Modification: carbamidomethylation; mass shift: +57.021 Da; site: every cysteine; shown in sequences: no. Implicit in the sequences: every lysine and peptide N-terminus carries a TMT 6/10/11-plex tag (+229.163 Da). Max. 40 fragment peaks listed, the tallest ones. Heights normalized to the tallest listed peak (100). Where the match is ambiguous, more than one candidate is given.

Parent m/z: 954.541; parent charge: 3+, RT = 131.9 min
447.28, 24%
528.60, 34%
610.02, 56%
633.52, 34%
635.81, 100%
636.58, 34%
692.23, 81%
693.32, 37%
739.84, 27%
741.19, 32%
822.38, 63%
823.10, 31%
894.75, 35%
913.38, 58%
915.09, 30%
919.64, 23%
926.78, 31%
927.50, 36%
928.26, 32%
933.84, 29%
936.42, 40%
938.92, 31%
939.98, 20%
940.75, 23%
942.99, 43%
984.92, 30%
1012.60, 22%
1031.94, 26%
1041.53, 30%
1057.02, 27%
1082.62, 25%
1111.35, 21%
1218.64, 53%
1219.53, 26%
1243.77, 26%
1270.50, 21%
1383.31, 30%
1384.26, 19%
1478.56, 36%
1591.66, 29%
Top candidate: EKPQDVDLPYPLNNFSVAK
Conf.: 0.99
Chemical formula: C123[13C]12H212N27[15N]3O37; Monoisotopic mass: 2860.5943 Da; Intensity explained: 52%; Backbone bonds with an ion: 10 of 18; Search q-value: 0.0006; Observed mass: 2860.601 Da
Fragment assignments: {"y2": 447.28, "y9^2+": 610.02, "y4": 633.52, "b7^2+": 635.81, "b8^2+": 692.23, "y11^2+": 739.84, "b9^2+": 741.19, "b10^2+": 822.38, "y6 or y14-18^2+": 894.75, "b12^2+": 927.50, "b13^2+": 984.92, "b14^2+": 1041.53, "y9": 1218.64, "y9 iso1": 1219.53, "b18^2+": 1243.77, "b7": 1270.50, "y11": 1478.56, "y12": 1591.66}

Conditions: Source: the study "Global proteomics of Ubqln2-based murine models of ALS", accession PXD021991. The study covers Homo sapiens and Mus musculus. Urea lysis, reduction/alkylation, methanol-chloroform precipitation, LysC/trypsin digestion, TMT10-plex labelling, basic-pH reversed-phase fractionation (12 fractions), nanoLC C18 with SPS-MS3 on an Orbitrap Fusion. The sample: material: hippocampus; tmt channels: Ubqln2 knockout and wild type littermates mixed; method: TMT10-plex SPS-MS3, Orbitrap Fusion; fraction: 1. Proteins were digested with trypsin. The experiment used CID for fragmentation. MS2 resolution: low (0.5 m/z tolerance).